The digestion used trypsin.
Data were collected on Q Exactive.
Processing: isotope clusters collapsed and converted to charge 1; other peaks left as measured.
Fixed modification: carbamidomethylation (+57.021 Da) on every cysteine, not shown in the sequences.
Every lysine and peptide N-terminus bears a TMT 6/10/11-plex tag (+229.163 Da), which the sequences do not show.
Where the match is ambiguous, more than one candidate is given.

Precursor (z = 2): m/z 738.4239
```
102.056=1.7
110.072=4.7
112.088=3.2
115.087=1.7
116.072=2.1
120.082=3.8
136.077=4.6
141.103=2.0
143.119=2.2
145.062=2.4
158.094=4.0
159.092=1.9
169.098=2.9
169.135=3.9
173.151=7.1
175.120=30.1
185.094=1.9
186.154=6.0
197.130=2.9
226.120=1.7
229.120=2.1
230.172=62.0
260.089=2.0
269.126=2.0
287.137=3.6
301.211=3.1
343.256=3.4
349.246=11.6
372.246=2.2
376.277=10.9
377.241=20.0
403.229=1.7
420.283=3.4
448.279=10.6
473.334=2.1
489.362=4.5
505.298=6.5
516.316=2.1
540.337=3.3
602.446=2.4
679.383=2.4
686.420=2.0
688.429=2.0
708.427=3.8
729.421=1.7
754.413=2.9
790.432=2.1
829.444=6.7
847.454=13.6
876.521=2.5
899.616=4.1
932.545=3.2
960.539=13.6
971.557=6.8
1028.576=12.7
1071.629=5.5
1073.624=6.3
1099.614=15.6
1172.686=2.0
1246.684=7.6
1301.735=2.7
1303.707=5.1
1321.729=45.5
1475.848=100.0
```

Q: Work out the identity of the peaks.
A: 102.06: E immonium; 112.09: R-NH3 immonium; 120.08: F immonium; 158.09: y1-NH3; 175.12: y1; 226.12: int AGP; 230.17: whole tag; 287.14: y2-NH3; 349.25: a1; 377.24: b1; 403.23: y3; 420.28: a2; 448.28: b2; 505.30: b3; 516.32: y4; 686.42: y6; 729.42: prec-H2O(2+); 790.43: b6; 829.44: b7-H2O; 847.45: b7; 932.55: a8; 960.54: b8; 971.56: y9; 1028.58: y10; 1073.62: b9; 1099.61: y11; 1172.69: b10; 1301.74: b11; 1475.85: prec

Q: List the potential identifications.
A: FAGPSTGIIVER
Assignment confidence: 99%
Alternative assignments: -

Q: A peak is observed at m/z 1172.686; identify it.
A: m/z: 1172.686 | Ion: b10 | Description: the first 10 residues (FAGPSTGIIV), charge 1+

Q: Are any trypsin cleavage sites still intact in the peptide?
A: Missed sites: 0.